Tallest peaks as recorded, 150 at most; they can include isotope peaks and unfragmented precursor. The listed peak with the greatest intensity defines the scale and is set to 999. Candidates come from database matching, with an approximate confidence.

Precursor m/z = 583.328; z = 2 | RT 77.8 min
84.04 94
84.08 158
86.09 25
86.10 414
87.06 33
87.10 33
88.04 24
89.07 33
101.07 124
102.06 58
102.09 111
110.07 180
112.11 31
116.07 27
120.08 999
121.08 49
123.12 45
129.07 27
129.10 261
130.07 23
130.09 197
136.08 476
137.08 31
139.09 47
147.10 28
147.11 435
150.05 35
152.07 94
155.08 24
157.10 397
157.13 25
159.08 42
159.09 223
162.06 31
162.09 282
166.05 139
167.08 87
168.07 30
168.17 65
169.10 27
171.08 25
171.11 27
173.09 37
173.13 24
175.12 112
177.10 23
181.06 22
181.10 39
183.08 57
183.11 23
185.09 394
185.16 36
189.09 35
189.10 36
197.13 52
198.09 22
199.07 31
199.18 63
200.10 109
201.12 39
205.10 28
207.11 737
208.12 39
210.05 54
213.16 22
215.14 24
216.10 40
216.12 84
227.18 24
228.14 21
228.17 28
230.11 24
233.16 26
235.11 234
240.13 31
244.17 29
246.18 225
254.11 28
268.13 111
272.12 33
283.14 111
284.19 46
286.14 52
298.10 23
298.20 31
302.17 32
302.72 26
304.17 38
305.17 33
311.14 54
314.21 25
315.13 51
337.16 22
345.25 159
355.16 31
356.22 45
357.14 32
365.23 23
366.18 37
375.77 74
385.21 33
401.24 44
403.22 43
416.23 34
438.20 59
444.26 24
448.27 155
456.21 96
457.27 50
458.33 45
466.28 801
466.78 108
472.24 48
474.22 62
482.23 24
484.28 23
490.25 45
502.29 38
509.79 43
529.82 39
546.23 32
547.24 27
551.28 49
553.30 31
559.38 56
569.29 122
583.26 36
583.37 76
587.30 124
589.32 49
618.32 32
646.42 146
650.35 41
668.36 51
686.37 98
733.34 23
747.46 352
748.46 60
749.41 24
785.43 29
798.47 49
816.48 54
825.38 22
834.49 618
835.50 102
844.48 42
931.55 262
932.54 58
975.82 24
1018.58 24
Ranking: {"FSPSTSTIVVK": "very high, 99%"}
Calculated mass: 1164.6390 Da
Explained intensity: 60%
Bond coverage: 10 of 10
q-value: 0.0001
Species: Caenorhabditis elegans
Order not shown by the fragments: none
Ion assignments: imm. K-17 84.08; imm. L/I 86.10; imm. L/I isotope 87.10; imm. F 120.08; imm. F isotope 121.08; y1-18 129.10; y1-17 130.09; y1 147.11; int. SP-28 157.10; int. SP-18 167.08; int. ST-18 171.08; int. SP 185.09; int. IV-28 185.16; int. ST 189.09; int. TI-18 197.13; a2 207.11; a2 isotope 208.12; int. IV 213.16; int. TI 215.14; y2-18 228.17; b2 235.11; y2 246.18; int. SPS-18 254.11; int. PST-18 268.13; int. SPS 272.12; int. PST 286.14; int. STI 302.17; a3 304.17; int. TIV 314.21; y3 345.25; y7-18^2+ 365.23; int. STIV 401.24; int. TSTI 403.22; y9-18^2+ 457.27; y4 458.33; y9^2+ 466.28; y9^2+ isotope 466.78; int. PSTST 474.22; y10^2+ 509.79; y5 559.38; int. PSTSTI 587.30; y6 646.42; y7 747.46; y7 isotope 748.46; y8-18 816.48; y8 834.49; y8 isotope 835.50; y9 931.55; y9 isotope 932.54; y10 1018.58

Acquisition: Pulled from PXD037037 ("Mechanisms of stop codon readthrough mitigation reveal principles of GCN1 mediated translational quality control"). Species listed for the study: Caenorhabditis elegans and Homo sapiens. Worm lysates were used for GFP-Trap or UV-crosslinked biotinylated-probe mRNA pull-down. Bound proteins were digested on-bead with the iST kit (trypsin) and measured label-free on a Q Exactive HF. The sample was digested using trypsin. Mass spectrometer: Q Exactive HF. Fragmentation method: HCD.